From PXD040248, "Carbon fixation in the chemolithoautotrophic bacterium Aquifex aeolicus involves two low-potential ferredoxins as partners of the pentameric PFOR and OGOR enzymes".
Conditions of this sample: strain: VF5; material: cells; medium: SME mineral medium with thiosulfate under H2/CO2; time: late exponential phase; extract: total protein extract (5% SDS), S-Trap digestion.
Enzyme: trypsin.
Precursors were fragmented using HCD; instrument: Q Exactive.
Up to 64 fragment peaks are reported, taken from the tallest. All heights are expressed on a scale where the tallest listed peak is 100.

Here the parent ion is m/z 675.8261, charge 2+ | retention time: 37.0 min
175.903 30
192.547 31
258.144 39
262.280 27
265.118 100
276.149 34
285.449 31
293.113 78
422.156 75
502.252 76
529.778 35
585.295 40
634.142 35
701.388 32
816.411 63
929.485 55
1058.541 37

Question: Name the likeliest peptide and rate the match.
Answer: YEEIDKAPEEK (confident, 99%)

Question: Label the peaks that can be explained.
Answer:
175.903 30 ?
192.547 31 ?
258.144 39 y2-H2O
262.280 27 ?
265.118 100 a2
276.149 34 ?
285.449 31 ?
293.113 78 b2
422.156 75 b3
502.252 76 y4
529.778 35 y9(2+)
585.295 40 y10-H2O(2+)
634.142 35 ?
701.388 32 y6
816.411 63 y7
929.485 55 y8
1058.541 37 y9

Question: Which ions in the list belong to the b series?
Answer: b2 and b3.

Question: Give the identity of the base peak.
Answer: m/z 265.118 is assigned as a2, that is, the first 2 residues (YE), charge 1+, minus CO.

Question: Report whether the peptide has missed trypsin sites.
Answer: No cut occurred after K6, so the count is 1.